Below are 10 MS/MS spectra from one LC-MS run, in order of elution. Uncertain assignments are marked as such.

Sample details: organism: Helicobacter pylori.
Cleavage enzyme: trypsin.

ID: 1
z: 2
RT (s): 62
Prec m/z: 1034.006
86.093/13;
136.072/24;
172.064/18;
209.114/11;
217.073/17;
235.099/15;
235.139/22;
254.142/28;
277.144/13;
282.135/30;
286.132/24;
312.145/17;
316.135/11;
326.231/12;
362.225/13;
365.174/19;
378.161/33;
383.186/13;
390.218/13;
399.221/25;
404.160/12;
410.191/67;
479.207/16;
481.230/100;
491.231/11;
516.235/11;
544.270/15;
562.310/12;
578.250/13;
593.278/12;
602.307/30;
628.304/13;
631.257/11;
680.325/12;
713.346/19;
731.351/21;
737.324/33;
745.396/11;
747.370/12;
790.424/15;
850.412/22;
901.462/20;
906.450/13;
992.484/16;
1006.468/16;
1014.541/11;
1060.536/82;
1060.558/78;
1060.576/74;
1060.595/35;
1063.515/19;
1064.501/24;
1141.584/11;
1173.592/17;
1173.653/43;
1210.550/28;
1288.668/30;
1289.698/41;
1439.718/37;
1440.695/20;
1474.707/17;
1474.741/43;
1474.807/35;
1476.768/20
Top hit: YVDTLWDIPIIGSTSTER picked at isotope +1 [confident, 99%]
Ions assigned:
* 86.09 = imm L/I
* 136.07 = imm Y
* 235.14 = a2
* 378.16 = b3
* 479.21 = b4
* 593.28 = y5
* 680.33 = y6
* 737.32 = y7
* 850.41 = y8
* 1006.47 = b8
* 1060.56 = y10
* 1173.65 = y11
* 1288.67 = y12
* 1474.74 = y13

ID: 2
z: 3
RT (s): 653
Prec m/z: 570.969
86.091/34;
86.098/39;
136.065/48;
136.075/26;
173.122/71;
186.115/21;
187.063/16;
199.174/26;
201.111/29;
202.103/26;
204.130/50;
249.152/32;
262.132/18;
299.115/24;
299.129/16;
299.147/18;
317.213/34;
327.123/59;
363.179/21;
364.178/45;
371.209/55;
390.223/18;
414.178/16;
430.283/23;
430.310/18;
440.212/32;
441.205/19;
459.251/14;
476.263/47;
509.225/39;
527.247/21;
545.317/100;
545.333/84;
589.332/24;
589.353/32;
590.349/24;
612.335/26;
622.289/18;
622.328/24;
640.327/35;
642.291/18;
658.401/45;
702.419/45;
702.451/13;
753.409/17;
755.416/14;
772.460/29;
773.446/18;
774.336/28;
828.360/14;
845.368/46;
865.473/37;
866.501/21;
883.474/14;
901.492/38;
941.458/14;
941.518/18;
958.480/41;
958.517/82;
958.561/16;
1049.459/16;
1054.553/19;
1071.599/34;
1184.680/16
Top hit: unassigned

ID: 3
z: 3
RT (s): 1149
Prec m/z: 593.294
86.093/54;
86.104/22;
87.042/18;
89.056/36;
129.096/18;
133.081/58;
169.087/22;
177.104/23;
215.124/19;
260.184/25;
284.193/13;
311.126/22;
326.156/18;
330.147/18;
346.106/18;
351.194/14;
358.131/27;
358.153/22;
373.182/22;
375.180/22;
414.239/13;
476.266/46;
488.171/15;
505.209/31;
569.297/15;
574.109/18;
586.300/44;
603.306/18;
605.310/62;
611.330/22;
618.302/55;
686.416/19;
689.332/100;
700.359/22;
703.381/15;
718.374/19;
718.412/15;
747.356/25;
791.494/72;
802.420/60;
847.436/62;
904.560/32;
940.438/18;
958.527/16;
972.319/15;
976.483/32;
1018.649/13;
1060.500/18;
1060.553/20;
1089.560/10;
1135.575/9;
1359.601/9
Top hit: H[+57.0215]YFLALEEIESEIK [possible, 40%]; [+57.0215]-HYFLALEEIESEIK [unlikely, 35%]
Ions assigned under the best match:
* 351.19 = y6-NH3^2
* 358.15 = b2
* 476.27 = y4
* 505.21 = b3
* 605.31 = y5
* 618.30 = b4
* 689.33 = b5
* 718.41 = y6
* 802.42 = b6
* 847.44 = y7
* 976.48 = y8
* 1060.50 = b8
* 1089.56 = y9

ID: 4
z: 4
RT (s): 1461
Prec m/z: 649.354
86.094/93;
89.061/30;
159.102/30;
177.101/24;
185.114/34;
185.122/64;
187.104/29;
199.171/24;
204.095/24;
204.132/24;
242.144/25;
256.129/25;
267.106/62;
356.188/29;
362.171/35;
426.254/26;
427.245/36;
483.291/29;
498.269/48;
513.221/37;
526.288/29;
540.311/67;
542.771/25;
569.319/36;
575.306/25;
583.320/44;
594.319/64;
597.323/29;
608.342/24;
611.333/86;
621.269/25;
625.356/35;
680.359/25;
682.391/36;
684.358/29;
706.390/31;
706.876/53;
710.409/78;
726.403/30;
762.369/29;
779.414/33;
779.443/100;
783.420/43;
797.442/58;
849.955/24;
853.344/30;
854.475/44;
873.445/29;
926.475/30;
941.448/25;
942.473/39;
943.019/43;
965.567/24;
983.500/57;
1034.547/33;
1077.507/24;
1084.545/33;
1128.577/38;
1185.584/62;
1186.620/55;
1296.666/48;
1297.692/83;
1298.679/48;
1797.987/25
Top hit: IALQNAVSVSSLLLTTEATVHEIK[+57.0215] [possible, 45%]; IALQNAVSVSSLLLTTE[+57.0215]ATVHEIK [unlikely, 25%]
Ions assigned under the best match:
* 86.09 = imm L/I
* 187.10 = y1-NH3
* 204.13 = y1
* 356.19 = internal LQN
* 540.31 = b5
* 542.77 = y9^2
* 583.32 = y4
* 594.32 = b6-NH3
* 682.39 = y5
* 706.39 = y12^2
* 710.41 = b7
* 779.44 = b8-H2O
* 783.42 = y6
* 797.44 = b8
* 849.96 = y15^2
* 854.48 = y7
* 943.02 = y17^2
* 983.50 = y8
* 1084.55 = y9
* 1185.58 = y10
* 1298.68 = y11
* 1797.99 = y16

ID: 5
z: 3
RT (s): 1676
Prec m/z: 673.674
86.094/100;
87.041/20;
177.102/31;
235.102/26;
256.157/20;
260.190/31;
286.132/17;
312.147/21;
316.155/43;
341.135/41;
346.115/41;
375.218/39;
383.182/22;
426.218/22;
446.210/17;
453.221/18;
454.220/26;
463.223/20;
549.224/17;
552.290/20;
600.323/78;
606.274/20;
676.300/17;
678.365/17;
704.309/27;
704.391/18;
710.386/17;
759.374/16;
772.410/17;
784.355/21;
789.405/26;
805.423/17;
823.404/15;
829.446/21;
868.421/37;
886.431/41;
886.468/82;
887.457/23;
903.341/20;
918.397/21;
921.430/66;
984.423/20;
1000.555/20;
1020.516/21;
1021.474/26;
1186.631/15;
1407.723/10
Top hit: N[+0.9840]TEIFPFAVLGTQPQDLK [probable, 85%]
Ions assigned:
* 86.09 = imm L/I
* 375.22 = y3
* 600.32 = y5
* 606.27 = b5
* 710.39 = y6-H2O
* 772.41 = y14-NH3^2
* 829.45 = y7
* 886.47 = y8
* 921.43 = b8
* 1020.52 = b9

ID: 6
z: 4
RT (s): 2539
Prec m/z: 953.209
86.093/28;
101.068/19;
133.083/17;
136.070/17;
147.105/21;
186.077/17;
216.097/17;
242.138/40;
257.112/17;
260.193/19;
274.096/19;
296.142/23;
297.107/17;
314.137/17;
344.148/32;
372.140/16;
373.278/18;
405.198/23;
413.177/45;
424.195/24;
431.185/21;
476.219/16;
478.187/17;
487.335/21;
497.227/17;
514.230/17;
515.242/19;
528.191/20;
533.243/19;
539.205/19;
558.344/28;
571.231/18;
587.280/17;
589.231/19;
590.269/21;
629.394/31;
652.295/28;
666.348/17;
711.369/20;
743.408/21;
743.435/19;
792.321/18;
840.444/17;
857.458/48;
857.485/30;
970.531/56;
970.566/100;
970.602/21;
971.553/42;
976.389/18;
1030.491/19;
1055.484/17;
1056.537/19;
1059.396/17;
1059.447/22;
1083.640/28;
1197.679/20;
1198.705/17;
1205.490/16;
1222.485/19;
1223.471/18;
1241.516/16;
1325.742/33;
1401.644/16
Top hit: GTSDATGQNGQTYSQSAIQYLQGQQNILNNAANLLK [probable, 90%]
Ions assigned:
* 86.09 = imm L/I
* 260.19 = y2
* 373.28 = y3
* 629.39 = y6
* 743.44 = y7
* 840.44 = y8-NH3
* 857.49 = y8
* 970.57 = y9
* 1083.64 = y10
* 1197.68 = y11
* 1325.74 = y12

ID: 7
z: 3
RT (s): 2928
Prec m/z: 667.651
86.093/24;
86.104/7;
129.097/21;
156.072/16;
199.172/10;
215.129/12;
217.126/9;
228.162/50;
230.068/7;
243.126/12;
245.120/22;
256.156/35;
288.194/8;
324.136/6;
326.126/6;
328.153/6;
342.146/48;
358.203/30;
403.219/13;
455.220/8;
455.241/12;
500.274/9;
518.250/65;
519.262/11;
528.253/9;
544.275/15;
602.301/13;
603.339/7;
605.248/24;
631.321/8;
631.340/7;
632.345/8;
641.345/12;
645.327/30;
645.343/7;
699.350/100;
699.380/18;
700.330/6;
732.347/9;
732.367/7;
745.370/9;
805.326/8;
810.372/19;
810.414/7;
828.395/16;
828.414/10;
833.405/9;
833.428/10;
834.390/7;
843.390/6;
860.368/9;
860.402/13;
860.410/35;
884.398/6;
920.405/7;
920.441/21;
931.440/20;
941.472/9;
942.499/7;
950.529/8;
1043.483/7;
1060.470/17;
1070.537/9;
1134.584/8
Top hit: [+57.0215]-VVFDLNDAEIEPFLWH [likely, 70%]
Ions assigned:
* 86.09 = imm L/I
* 156.07 = y1
* 342.15 = y2
* 455.24 = y3
* 518.25 = b4
* 602.30 = y4
* 631.34 = b5
* 699.35 = y5
* 745.37 = b6
* 810.37 = y6-H2O
* 828.40 = y6
* 843.39 = b7-NH3
* 860.41 = b7
* 931.44 = b8
* 941.47 = y7
* 1043.48 = b9-NH3
* 1060.47 = b9
* 1070.54 = y8

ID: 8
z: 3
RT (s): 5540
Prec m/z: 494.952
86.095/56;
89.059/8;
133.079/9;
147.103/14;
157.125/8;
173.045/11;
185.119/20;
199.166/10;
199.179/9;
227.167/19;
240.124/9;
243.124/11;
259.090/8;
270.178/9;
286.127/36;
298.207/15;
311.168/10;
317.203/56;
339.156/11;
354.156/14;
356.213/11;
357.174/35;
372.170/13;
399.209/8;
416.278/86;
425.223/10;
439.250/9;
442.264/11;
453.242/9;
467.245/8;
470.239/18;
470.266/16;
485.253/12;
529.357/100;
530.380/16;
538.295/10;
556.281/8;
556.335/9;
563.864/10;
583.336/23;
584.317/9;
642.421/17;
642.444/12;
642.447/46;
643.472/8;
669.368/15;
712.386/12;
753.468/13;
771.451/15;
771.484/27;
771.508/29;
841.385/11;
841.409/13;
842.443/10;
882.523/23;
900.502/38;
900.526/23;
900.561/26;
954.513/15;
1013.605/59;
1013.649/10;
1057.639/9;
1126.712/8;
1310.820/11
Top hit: unknown

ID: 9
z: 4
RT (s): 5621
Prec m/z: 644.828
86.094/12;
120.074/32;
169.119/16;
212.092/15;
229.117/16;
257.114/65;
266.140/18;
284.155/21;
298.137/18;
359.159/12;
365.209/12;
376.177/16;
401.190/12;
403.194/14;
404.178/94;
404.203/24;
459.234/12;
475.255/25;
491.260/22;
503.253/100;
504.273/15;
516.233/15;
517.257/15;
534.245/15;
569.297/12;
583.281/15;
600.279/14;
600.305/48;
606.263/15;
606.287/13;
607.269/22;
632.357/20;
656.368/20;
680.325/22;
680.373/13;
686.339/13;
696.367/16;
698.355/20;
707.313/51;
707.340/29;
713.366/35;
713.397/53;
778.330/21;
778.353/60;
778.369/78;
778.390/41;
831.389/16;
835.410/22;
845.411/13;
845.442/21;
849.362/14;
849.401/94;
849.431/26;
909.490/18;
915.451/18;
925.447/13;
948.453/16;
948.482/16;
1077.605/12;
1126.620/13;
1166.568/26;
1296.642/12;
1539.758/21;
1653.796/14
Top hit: [+57.0215]-AQFVPLPVSVSVEFAVAATDC[+57.0215]IAK [possible, 40%]
Ions assigned:
* 86.09 = imm L/I
* 491.26 = y4
* 503.25 = b4
* 583.28 = b5-NH3
* 600.31 = b5
* 606.29 = y5
* 696.37 = b6-NH3
* 707.34 = y6
* 713.40 = b6
* 778.37 = y7
* 831.39 = y8-H2O
* 849.40 = y8
* 948.48 = y9
* 1077.61 = b10-H2O
* 1166.57 = y11

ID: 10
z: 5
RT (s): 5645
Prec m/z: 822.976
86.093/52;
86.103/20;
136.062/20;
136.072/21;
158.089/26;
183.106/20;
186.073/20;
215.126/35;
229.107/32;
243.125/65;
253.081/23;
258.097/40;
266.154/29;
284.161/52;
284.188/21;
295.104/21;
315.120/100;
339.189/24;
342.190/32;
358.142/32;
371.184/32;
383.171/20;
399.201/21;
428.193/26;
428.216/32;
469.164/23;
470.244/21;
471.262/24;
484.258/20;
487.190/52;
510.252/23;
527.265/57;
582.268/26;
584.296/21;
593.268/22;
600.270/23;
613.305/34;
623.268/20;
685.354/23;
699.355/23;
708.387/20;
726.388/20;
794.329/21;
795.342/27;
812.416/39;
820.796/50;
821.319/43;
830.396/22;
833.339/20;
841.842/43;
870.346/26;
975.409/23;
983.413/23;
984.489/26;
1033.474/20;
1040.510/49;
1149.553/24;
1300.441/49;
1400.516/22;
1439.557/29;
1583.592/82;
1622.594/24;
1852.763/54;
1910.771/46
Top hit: [+57.0215]-GAEIVLDGVEYMVLELEDILGIVGSGSC[+57.0215]C[+57.0215]HTNSHDHK [unlikely, 15%]; GAE[+57.0215]IVLDGVEYMVLELEDILGIVGSGSC[+57.0215]C[+57.0215]HTNSHDHK [unlikely, 15%]
Ions assigned under the best match:
* 399.20 = y3
* 428.22 = b4
* 812.42 = b8
* 833.34 = y15-NH3^2
* 841.84 = y15^2
* 1040.51 = b10
* 1439.56 = y12
* 1583.59 = y14
* 1852.76 = y17